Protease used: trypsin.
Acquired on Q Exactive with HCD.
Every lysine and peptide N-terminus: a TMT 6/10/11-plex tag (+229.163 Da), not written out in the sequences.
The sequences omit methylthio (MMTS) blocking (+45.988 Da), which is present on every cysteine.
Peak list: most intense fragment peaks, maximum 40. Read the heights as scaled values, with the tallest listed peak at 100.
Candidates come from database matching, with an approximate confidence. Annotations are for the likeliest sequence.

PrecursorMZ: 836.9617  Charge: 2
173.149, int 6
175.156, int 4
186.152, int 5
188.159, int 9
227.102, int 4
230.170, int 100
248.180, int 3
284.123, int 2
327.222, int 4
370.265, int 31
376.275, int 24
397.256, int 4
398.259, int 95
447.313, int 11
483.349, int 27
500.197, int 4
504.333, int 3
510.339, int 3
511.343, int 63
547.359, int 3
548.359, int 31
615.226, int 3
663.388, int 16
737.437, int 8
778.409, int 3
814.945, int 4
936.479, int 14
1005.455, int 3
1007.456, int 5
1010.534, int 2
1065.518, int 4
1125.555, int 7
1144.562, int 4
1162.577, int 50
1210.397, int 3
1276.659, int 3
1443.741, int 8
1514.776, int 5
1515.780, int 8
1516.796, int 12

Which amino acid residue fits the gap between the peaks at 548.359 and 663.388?
The gap comes to 115.029. The residue that fits is aspartate (D), residue mass 115.027.

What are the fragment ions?
376.275: y1, 447.313: y2, 548.359: y3, 663.388: y4, 778.409: y5, 936.479: y7, 1065.518: y8, 1162.577: y9, 327.222: b1, 398.259: b2, 511.343: b3, 737.437: b5, 1010.534: b8, 1125.555: b9, 1144.562: y9-H2O, 370.265: a2, 483.349: a3, 227.102: int. PE, 284.123: int. PEG, 500.197: int. PEGTD, 615.226: int. PEGTDD, 230.170: tag ion

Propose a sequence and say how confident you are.
PALPEGTDDTAK - very strong

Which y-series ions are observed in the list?
y1, y2, y3, y4, y5, y7, y8 and y9.

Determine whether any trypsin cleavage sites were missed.
Zero.